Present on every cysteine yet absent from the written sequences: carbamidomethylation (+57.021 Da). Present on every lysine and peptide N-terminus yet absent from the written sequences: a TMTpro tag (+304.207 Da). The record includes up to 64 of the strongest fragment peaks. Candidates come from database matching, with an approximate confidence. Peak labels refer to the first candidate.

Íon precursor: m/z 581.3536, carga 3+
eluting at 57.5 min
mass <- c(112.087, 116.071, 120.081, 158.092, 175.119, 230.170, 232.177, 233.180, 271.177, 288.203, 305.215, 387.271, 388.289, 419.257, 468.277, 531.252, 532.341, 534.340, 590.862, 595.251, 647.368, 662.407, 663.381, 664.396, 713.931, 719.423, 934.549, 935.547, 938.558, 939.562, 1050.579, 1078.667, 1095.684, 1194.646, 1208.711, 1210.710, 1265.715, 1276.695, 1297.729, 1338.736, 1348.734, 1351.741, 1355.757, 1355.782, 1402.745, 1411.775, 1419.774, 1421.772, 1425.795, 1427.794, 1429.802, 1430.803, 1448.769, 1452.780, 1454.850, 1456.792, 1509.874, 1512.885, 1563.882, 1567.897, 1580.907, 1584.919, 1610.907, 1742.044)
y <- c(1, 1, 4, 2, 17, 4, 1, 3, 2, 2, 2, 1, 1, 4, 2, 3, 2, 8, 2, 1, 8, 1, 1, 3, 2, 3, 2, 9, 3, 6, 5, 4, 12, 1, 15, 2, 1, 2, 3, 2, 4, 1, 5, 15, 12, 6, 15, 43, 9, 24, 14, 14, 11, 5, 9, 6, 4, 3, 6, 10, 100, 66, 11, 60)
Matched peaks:
* 1742.044 = precursor
* 175.119 = y_1
* 1208.711 = b_5
* 1355.782 = b_6
* 1095.684 = y_6
* 1454.850 = b_7
* 647.368 = b_3
* 534.340 = y_4
* 419.257 = b_1
* 120.081 = F immonium
* 1078.667 = y_6-NH3
* 305.215 = cleaved tag
* 271.177 = y_2-NH3
* 532.341 = b_2
* 158.092 = y_1-NH3
* 288.203 = y_2
* 1210.710 = y_7
* 663.381 = y_5
* 387.271 = y_3
* 662.407 = y_8++
* 112.087 = R-NH3 immonium
Best hit: NIDKEFVIR
Confidence in the match: confident
PTMs: only the fixed ones; Molecular formula: C67[13C]14H134N16[15N]4O21; Share of listed intensity explained: 29%; Bonds covered: 8 of 8; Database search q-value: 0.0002; Species: Rattus norvegicus

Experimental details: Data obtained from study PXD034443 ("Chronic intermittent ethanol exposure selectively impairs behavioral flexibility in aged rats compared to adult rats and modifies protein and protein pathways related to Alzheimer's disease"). Source species: Rattus norvegicus. Recorded for this sample: material: hippocampus; time: aged (70 weeks old at start); tmt mix: ethanol gavage and water gavage rats; fraction: 7. The enzyme used for digestion was trypsin. Instrument = Q Exactive HF.